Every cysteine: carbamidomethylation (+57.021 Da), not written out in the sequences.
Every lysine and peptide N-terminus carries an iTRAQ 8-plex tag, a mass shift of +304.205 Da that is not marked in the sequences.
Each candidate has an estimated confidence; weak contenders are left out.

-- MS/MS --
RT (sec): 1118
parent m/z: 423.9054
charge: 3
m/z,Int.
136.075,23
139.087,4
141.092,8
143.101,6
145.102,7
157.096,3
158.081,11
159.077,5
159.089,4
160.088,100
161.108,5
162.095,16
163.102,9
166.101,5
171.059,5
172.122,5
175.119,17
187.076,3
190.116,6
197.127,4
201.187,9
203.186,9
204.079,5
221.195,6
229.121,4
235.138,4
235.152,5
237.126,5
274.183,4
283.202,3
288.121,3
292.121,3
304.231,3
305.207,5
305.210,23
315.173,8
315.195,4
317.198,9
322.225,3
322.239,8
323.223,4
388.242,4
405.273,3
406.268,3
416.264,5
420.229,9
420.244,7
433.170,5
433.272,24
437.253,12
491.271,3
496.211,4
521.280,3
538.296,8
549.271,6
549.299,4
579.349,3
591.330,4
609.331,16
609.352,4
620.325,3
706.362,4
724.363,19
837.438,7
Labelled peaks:
433.272: b1+
136.075: immonium Y
305.210: whole tag
724.363: y6+
175.119: y1+
609.331: y5+
437.253: y3+
420.229: y3-NH3+
538.296: y4+
837.438: y7+
706.362: y6-H2O+
274.183: y2+
591.330: y5-H2O+
405.273: a1+
521.280: y4-NH3+
Top hit: QIDATYVR, probability 99%
Modified residues: only the fixed ones; Calculated monoisotopic mass: 1268.7032 Da; Matched intensity: 33%; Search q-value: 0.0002; Protein's organism: Mus musculus; Stretches of unproven order: none

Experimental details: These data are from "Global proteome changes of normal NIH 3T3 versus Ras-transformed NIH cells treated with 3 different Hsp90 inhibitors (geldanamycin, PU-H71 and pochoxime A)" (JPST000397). Sample species: Mus musculus. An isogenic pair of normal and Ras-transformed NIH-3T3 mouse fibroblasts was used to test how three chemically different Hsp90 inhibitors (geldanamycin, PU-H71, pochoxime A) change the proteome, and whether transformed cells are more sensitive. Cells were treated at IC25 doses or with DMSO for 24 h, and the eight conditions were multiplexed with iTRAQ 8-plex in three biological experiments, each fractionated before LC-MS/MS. Enzyme: trypsin. MS instrument: TripleTOF 5600.